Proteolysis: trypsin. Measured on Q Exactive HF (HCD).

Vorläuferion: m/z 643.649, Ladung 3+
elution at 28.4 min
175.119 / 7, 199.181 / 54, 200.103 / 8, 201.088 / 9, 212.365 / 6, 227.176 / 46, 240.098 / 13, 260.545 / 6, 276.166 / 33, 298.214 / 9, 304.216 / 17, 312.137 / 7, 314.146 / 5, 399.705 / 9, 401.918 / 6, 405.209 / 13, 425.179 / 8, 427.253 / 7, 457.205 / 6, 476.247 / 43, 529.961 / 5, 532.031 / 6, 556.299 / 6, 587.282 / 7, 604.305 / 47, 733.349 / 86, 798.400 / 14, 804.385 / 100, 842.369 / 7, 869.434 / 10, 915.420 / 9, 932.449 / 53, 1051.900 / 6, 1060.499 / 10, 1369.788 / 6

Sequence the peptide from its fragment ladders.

The neutral mass is 1927.925 Da for the 3+ precursor at m/z 643.649.

y series, C-terminal end first, starting from the mass of water plus a proton (19.018):
y1 175.119: +156.101 = R
y2 276.166: +101.047 = T
y3 405.209: +129.043 = E
y4 476.247: +71.038 = A
y5 604.305: +128.058 = Q
y6 733.349: +129.044 = E
y7 804.385: +71.036 = A
y8 932.449: +128.064 = Q
y9 1060.499: +128.050 = Q
Whole peptide (MH+) minus the last y ion: 868.43 = a gap that this step does not resolve

From a start of one proton (1.007), the b ions read from the N-terminal end:
b2 227.176: +226.169 = a gap consistent with L/I + L/I
b3 298.214: +71.038 = A
b4 427.253: +129.039 = E
b5 556.299: +129.046 = E
b 798.400: +242.101 = possibly N + Q
b 869.434: +71.034 = A

From these steps alone: <226.169>AEE<242.101>AQQAEQAETR.

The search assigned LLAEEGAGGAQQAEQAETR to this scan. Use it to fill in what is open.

The gap of 226.169 is LL, calculated 226.168.
The gap of 242.101 is GAGG, calculated 242.102.
The whole peptide comes to 1927.924 Da, against 1927.925 measured.

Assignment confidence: 99%
Peak annotations:
- 175.119: y1
- 199.181: a2
- 200.103: internal AQ
- 201.088: internal AE
- 227.176: b2
- 276.166: y2
- 298.214: b3
- 314.146: internal GGAQ
- 405.209: y3
- 427.253: b4
- 457.205: internal QQAE
- 476.247: y4
- 556.299: b5
- 587.282: y5-NH3
- 604.305: y5
- 733.349: y6
- 798.400: b9
- 804.385: y7
- 869.434: b10
- 915.420: y8-NH3
- 932.449: y8
- 1060.499: y9